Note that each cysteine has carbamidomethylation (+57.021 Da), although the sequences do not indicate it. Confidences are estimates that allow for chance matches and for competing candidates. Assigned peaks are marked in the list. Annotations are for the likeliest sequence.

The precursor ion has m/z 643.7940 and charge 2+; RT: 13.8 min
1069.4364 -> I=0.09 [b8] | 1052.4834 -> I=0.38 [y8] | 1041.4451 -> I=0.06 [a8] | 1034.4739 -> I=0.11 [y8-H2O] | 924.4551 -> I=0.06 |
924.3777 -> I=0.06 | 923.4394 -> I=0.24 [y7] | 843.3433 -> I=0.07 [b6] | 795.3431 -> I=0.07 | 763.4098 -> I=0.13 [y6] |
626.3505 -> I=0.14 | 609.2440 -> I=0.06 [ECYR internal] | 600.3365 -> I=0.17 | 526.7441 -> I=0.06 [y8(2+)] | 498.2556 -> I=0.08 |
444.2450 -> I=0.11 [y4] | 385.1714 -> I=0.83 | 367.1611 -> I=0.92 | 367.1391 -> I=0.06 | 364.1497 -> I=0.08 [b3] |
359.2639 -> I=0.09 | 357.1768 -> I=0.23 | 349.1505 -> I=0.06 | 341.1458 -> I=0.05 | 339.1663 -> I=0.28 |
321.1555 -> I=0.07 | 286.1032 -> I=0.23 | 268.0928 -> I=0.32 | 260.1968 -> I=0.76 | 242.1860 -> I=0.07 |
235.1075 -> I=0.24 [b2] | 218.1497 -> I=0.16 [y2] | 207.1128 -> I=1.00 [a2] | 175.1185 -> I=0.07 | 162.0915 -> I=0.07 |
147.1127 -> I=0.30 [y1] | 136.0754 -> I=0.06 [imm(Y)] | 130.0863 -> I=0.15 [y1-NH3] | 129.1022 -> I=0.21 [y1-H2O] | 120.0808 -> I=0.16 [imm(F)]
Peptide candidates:
#1 SFECYRPEAK: 0.99
Chemical formula: C56H83N15O18S; Calculated mass: 1285.5761 Da; Precursor error: -2.1 ppm; Backbone bonds with an ion: 6 of 9; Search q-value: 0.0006; Order taken from the database: S1-F2, Y5-R6, P7-E8

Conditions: Digest: trypsin. Instrument | Q Exactive.